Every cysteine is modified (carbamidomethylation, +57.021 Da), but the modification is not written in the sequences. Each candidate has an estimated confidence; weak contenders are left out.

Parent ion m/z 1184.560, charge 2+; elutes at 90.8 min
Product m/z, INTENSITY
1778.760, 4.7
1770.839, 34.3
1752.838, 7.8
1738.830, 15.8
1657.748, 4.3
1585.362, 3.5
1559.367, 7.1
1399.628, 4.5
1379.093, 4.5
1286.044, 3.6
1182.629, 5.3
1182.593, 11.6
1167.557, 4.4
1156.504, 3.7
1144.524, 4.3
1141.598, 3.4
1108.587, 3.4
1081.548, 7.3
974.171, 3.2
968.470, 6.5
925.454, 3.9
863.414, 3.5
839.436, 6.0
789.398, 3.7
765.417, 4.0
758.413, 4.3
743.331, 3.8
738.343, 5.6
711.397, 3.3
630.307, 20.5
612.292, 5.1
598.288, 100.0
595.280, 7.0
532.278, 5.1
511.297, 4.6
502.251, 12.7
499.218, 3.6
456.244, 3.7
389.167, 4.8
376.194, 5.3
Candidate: SSVDIQPEWNMLEQIPFSTF
Probability correct: 0.90
Modified residues: none
Molecular formula: C108H158N24O34S
Theoretical neutral mass: 2367.1093 Da
Intensity explained: 65%
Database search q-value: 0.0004
Observed mass: 2367.105 Da
Peptide ends: one end was not made by the enzyme
Order not shown by the fragments: S1-D4, P7-M11, P16-F20
What each peak is:
- 598.288: y5
- 1770.839: b15
- 630.307: b6
- 1738.830: y14
- 502.251: b5
- 1752.838: b15-H2O
- 1081.548: y9
- 968.470: y8
- 839.436: y7
- 612.292: b6-H2O
- 389.167: b4
- 1657.748: b14
- 456.244: int VDIQ

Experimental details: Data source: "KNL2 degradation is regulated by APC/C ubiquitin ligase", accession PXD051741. The sample was obtained from Arabidopsis thaliana. Conditions of this sample: extract: IgG bead affinity purification, in-gel tryptic digest. Proteins were proteolysed with trypsin. Instrument for these spectra: maXis.